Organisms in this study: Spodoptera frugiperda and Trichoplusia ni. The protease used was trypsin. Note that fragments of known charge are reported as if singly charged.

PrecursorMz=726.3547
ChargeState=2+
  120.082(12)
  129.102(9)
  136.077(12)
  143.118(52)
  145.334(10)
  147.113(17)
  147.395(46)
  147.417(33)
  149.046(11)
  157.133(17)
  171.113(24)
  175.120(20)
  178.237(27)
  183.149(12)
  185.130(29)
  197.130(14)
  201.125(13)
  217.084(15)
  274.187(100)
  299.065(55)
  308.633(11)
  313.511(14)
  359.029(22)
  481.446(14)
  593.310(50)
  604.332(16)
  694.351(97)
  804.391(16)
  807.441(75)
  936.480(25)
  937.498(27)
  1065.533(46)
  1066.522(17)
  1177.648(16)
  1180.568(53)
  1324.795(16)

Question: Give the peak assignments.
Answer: y1 = 175.120, y2 = 274.187, y5 = 593.310, y6 = 694.351, y7 = 807.441, y8 = 936.480, y9 = 1065.533, y10 = 1180.568, b2 = 171.113, a2 = 143.118, internal-TD = 217.084, imm F = 120.082

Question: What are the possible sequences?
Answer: GLTDEELTGFDVR
ID confidence: firm, 99%

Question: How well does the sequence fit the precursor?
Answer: The theoretical m/z is 726.3543, which gives an error of +0.6 ppm.

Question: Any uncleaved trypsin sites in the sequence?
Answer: It has none.